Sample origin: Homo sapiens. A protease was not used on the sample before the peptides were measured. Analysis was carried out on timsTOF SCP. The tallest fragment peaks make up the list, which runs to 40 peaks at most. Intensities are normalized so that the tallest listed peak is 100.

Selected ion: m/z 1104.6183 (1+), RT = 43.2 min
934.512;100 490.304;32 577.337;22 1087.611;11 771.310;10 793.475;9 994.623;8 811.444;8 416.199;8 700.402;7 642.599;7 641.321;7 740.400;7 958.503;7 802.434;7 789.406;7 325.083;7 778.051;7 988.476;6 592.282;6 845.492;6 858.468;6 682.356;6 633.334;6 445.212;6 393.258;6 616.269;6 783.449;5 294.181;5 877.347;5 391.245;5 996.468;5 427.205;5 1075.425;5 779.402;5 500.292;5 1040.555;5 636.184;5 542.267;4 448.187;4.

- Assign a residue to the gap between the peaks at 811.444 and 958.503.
  Spacing 147.059 -> phenylalanine (F), residue mass 147.068.

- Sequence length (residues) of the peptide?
  It has 10 residues.

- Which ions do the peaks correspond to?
  y_2 at 294.181 | y_3 at 393.258 | y_4 at 490.304 | y_5 at 577.337 | y_6 at 740.400 | y_8 at 934.512 | b_8 at 811.444 | b_9 at 958.503 | a_8 at 783.449 | precursor-NH3 at 1087.611 | PPYS internal at 445.212 | PPYSP internal at 542.267

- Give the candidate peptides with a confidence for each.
  GLPPYSPVFK
Confidence in the match: 99%
Could also be: n/a

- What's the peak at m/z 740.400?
  m/z 740.400, ion y_6, the last 6 residues (YSPVFK), charge 1+.

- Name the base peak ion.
  At m/z 934.512 the ion is y_8, which denotes the last 8 residues (PPYSPVFK), charge 1+.